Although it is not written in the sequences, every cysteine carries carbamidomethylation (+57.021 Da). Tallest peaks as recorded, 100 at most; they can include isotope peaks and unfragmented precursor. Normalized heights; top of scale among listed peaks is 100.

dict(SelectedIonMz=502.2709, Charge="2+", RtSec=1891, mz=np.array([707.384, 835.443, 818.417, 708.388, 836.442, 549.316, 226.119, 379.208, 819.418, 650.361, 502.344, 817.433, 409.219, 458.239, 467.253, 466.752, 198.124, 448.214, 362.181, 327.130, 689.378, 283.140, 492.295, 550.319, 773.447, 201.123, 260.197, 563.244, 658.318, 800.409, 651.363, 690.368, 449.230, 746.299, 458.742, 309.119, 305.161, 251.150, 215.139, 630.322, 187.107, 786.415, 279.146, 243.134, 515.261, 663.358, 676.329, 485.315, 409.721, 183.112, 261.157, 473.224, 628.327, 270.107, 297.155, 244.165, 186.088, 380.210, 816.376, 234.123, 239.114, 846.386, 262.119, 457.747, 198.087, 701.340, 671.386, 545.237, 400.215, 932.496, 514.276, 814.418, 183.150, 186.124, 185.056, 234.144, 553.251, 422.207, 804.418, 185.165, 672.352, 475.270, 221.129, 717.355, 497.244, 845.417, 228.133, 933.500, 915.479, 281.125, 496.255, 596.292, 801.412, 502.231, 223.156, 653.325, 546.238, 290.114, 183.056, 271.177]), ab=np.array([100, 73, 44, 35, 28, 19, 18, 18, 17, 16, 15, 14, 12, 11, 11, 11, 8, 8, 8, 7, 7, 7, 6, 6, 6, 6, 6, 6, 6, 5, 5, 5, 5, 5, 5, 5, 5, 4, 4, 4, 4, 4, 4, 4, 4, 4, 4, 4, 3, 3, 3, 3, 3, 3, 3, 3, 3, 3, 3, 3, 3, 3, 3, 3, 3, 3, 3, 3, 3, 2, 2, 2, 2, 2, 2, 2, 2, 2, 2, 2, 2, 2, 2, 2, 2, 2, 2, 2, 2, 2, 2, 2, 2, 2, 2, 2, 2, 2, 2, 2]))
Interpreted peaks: 707.38 y(7), 835.44 y(8), 818.42 y(8)-17, 708.39 y(7) isotope, 836.44 y(8) isotope, 549.32 y(5), 226.12 int PQ, 379.21 y(3), 819.42 y(8)-17 isotope, 650.36 y(6), 817.43 y(8)-18, 409.22 y(8)-18^2+, 458.24 y(9)-17^2+, 467.25 y(9)^2+ isotope, 466.75 y(9)^2+, 198.12 int PQ-28, 362.18 y(3)-17, 689.38 y(7)-18, 283.14 int PQG, 492.30 y(4), 550.32 y(5) isotope, 651.36 y(6) isotope, 458.74 y(9)-17^2+ isotope, 305.16 y(2)-17, 279.15 b(3)-18, 409.72 y(8)-18^2+ isotope, 297.16 b(3), 186.09 int QG, 380.21 y(3) isotope, 457.75 y(9)-18^2+, 932.50 y(9), 475.27 y(4)-17, 228.13 int GLG, 933.50 y(9) isotope, 915.48 y(9)-17
Interpretation: APQGTGLGFR (99%)
Modifications: none | Elemental formula: C44H70N14O13 | Monoisotopic mass: 1002.5247 Da | Matched intensity: 70% | Bonds covered: 7 of 9 | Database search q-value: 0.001 | Stretches of unproven order: G8-R10

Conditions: For digestion, trypsin was used. Instrument = Q Exactive; fragmentation = HCD.